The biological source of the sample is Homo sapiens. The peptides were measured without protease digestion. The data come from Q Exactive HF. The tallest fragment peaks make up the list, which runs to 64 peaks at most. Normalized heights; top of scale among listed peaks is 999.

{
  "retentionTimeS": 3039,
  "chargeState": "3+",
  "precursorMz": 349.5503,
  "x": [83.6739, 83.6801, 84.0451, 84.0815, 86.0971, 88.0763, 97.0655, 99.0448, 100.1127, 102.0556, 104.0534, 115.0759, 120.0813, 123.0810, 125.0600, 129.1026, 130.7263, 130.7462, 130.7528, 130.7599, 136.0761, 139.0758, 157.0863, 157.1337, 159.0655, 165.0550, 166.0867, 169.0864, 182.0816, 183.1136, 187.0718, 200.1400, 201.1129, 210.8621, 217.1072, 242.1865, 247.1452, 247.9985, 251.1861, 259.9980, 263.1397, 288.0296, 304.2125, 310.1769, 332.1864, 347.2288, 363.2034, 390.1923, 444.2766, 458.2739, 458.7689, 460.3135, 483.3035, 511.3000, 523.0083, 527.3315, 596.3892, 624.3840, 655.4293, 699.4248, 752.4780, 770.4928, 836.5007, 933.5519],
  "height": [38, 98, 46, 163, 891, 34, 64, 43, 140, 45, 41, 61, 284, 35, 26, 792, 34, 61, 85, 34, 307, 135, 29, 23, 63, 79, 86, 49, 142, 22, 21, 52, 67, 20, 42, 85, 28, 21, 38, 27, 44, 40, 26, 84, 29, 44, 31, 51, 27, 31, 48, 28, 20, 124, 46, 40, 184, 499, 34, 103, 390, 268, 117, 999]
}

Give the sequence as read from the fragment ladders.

Precursor m/z 349.5503, charge 3+, neutral mass 1045.629 Da.

y series, reading in from the C-terminus, initial value water plus a proton (19.018):
y1 182.0816: +163.0638 = Y
y2 310.1769: +128.0953 = K
y? 836.5007: +526.3238 = a gap that this step does not resolve
y? 933.5519: +97.0512 = P
Going from the last y ion to the whole peptide (MH+): 113.08 = L/I

b series, N-terminal end first, starting from the mass of a proton (1.007):
b? 511.3000: +510.2927 = a gap that this step does not resolve
b? 624.3840: +113.0840 = L/I
Taking water and the last b ion from MH+ leaves 404.24 = a gap that this step does not resolve

From b 511.3000, y 836.5007 and the neutral mass: 300.16 = a gap that this step does not resolve
From b 624.3840, y 310.1769 and the neutral mass: 113.08 = L/I

So far the sequence reads LP[gap 300.16]LLKY, with masses in place of the unread parts. Any L could be I.

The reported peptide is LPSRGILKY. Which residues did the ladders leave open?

300.16 = SRG (calculated 300.155)
Its calculated mass is 1045.628 Da, and the precursor gives 1045.629.

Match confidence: near certain, 99%
Labelled peaks: y1 +Y = 182.08, y2 +K = 310.18, y7 = 836.50, y8 +P = 933.55, b5 = 511.30, b6 +I = 624.38, y8-18(2+) = 458.27, y8-17(2+) = 458.77, b5-18(2+) = 247.15, a5 = 483.30, a6 = 596.39, internal-LK = 242.19, Imm-K-17 = 84.08, Imm-L/I = 86.10, Imm-Y = 136.08